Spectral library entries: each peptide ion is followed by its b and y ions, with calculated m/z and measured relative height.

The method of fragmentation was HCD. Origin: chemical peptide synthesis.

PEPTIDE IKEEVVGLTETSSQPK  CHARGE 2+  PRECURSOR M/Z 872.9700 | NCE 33
	1047.532,100 y10+
	1146.600,66 y11+
	244.166,62 y2+
	877.426,32 y8+
	242.186,31 b2+
	371.229,31 b3+
	1503.754,27 y14+
	599.340,24 b5+
	816.428,23 y15++
	1245.668,22 y12+
	647.336,21 y6+
	546.288,19 y5+
	500.271,18 b4+
	698.408,16 b6+
	776.378,16 y7+
	1374.711,16 y13+
	990.510,14 y9+
	459.256,13 y4+
	147.113,9 y1+
	372.224,7 y3+
	755.430,7 b7+
	868.514,7 b8+
	1098.604,4 b10+
	600.330,3 b11++
	1501.774,3 b14+

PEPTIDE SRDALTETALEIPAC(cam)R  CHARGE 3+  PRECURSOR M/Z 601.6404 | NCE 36
	503.239,100 y4+
	745.366,42 y6+
	616.324,38 y5+
	945.464,37 b9+
	1187.590,22 b11+
	773.379,20 b7+
	858.450,19 y7+
	175.119,16 y1+
	543.289,14 b5+
	252.123,13 y4++
	644.336,11 b6+
	874.427,10 b8+
	406.187,8 y3+
	1058.548,8 b10+
	1030.535,7 y9+
	929.487,6 y8+
	1159.578,6 y10+
	430.204,4 b4+
	437.717,3 b8++
	335.150,2 y2+
	359.167,2 b3+
	244.140,1 b2+

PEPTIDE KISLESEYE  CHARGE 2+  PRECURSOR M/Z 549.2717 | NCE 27
	787.420,100 b7+
	148.060,91 y1+
	311.124,80 y2+
	950.483,46 b8+
	571.345,18 b5+
	442.302,8 b4+
	658.377,7 b6+
	242.186,5 b2+
	527.198,5 y4+
	329.218,4 b3+
	394.213,3 b7++
	656.241,2 y5+
	440.166,1 y3+

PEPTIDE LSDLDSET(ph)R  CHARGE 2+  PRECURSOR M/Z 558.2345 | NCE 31
	201.123,100 b2+
	915.346,97 y7+
	1002.378,97 y8+
	316.150,96 b3+
	687.234,82 y5+
	175.119,59 y1+
	572.208,56 y4+
	800.319,50 y6+

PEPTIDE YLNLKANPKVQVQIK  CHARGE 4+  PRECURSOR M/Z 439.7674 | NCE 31
	493.972,100 y13+++
	531.666,86 y14+++
	626.890,60 y11++
	470.303,33 y8++
	562.843,33 y10++
	714.451,31 y6+
	683.432,25 y12++
	147.113,22 y1+
	615.382,20 y5+
	277.155,17 b2+
	260.197,16 y2+
	455.957,16 y12+++
	487.324,13 y4+
	527.324,9 y9++
	740.454,8 y13++
	418.263,7 y11+++
	388.255,6 y3+
	391.198,6 b3+
	939.599,6 y8+
	357.729,3 y6++
	421.777,3 y7++
	842.546,2 y7+
	1053.641,2 y9+
	1124.679,2 y10+
	313.871,1 y8+++
	504.282,1 b4+
	632.377,1 b5+

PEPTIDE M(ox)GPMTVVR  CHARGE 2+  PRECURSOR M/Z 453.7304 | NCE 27
	702.397,100 y6+
	351.702,95 y6++
	474.303,72 y4+
	759.418,58 y7+
	205.064,38 b2+
	605.344,35 y5+
	373.256,25 y3+
	175.119,20 y1+
	274.187,14 y2+
	302.117,9 b3+
	380.213,7 y7++
	433.157,3 b4+
	534.205,2 b5+

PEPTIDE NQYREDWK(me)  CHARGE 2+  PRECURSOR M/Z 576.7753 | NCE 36
	347.208,100 y2+
	806.343,91 b6+
	161.128,25 y1+
	243.109,8 b2+
	562.273,4 b4+
	691.316,4 b5+
	910.442,4 y6+
	406.172,3 b3+
	462.235,2 y3+
	591.277,2 y4+
	992.422,2 b7+
	519.754,1 y7++

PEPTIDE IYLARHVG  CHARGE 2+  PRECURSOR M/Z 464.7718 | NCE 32
	652.389,100 y6+
	815.452,64 y7+
	539.305,37 y5+
	408.230,22 y7++
	277.155,18 b2+
	754.436,15 b6+
	312.167,7 y3+
	326.698,7 y6++
	617.377,7 b5+
	468.268,6 y4+
	377.722,5 b6++
	175.108,4 y2+
	461.276,2 b4+

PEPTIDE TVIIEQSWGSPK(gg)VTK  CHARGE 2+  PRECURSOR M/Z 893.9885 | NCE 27
	830.473,100 y7+
	1103.584,87 y9+
	314.207,80 b3+
	1016.552,66 y8+
	201.123,65 b2+
	1360.686,65 y11+
	686.420,59 y5+
	1231.643,43 y10+
	1473.770,29 y12+
	773.452,27 y6+
	427.292,25 b4+
	793.930,25 y13++
	248.160,24 y2+
	556.334,18 b5+
	737.388,13 y12++
	347.229,11 y3+
	771.425,11 b7+
	684.393,9 b6+
	147.113,8 y1+
	1586.854,8 y13+
	1014.525,6 b9+
	616.325,5 y10++
	1101.557,5 b10+
	680.846,4 y11++
	957.504,4 b8+
	589.367,3 y4+

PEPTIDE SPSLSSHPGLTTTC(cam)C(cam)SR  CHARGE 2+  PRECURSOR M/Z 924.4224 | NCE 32
	1152.514,100 y10+
	696.331,13 b7+
	885.355,7 y7+
	1055.461,7 y9+
	1289.573,7 y11+
	1463.637,7 y13+
	576.760,6 y10++
	645.290,6 y11++
	832.380,6 y15++
	1376.604,6 y12+
	732.322,5 y13++
	788.864,5 y14++
	272.124,4 b3+
	385.208,4 b4+
	472.240,4 b5+
	784.308,4 y6+
	880.906,4 y16++
	185.092,3 b2+
	998.439,3 y8+
	175.119,2 y1+
	422.182,2 y3+
	559.272,2 b6+
	582.212,2 y4+
	683.260,2 y5+
	688.806,2 y12++
	963.489,2 b10+
	1576.721,2 y14+
	1663.753,2 y15+
	850.405,1 b9+